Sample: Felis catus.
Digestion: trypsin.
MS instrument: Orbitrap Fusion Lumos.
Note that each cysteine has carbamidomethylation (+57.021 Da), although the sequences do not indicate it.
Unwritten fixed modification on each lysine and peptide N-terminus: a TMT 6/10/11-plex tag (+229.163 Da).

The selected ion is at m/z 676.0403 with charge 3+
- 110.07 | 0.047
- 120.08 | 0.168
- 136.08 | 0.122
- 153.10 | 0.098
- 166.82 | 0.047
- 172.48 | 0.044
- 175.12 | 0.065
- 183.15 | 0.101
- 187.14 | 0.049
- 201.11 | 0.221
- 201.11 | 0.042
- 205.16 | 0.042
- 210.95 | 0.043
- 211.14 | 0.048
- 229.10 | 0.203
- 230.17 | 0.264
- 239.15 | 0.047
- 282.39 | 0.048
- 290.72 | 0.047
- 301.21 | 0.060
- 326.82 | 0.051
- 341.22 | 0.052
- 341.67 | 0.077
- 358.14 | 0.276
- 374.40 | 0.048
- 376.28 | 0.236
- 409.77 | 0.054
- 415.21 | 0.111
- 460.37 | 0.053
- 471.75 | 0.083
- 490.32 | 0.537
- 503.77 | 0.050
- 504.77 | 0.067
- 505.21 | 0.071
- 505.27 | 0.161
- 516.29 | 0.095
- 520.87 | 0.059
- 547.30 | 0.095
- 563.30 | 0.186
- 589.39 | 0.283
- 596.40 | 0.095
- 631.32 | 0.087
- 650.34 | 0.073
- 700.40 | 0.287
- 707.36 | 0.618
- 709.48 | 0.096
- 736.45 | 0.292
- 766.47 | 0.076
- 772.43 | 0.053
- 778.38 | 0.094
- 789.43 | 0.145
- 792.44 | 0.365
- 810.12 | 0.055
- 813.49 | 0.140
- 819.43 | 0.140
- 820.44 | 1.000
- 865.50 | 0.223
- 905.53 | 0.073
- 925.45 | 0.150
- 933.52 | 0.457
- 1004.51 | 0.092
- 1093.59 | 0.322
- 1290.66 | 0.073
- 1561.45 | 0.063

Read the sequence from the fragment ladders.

The uncharged mass of the precursor at m/z 676.0403 (3+) is 2025.099 Da.

y ladder (C-terminus first), start = water + proton (19.018):
y1 376.28: +357.26 = K(+229.16)
y2 490.32: +114.04 = N
y3 589.39: +99.07 = V
y4 736.45: +147.06 = F
y5 865.50: +129.05 = E
y7 1093.59: +228.09 = a gap that may be M + P, or N + N (this step gives no order)
Final y -> MH+: 932.52 = a gap that this step does not resolve

b series, read from the N-terminus, starting from a proton (1.007):
b1 301.21: +300.20 = A with the terminal +229.16
b3 563.30: +262.09 = a gap that may be D + F, or M + M (this step gives no order)
b4 650.34: +87.04 = S
b5 707.36: +57.02 = G
b6 820.44: +113.08 = L/I
b7 933.52: +113.08 = L/I
b ion 1290.66: +357.14 = a gap that this step does not resolve

Putting the steps together: A[gap 262.09]SGLL[gap 228.09]EFVNK. This is not a full sequence. I and L are not distinguished.

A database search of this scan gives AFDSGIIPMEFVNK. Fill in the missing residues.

The gap of 262.09 is FD, calculated 262.095.
The gap of 228.09 is PM, calculated 228.093.
Whole peptide: calculated 2025.101 Da, measured 2025.099.

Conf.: near certain, 99%
Ion assignments:
- immonium F, 120.08
- internal-IP-CO, 183.15
- internal-PM-CO, 201.11
- internal-IP, 211.14
- internal-PM, 229.10
- cleaved tag, 230.17
- b1, 301.21
- internal-PME, 358.14
- y1, 376.28
- y2, 490.32
- internal-PMEF, 505.21
- y7++, 547.30
- b3, 563.30
- y3, 589.39
- b4, 650.34
- b5, 707.36
- y4, 736.45
- a6, 792.44
- b6, 820.44
- y5, 865.50
- a7, 905.53
- b7, 933.52
- y7, 1093.59
- b10, 1290.66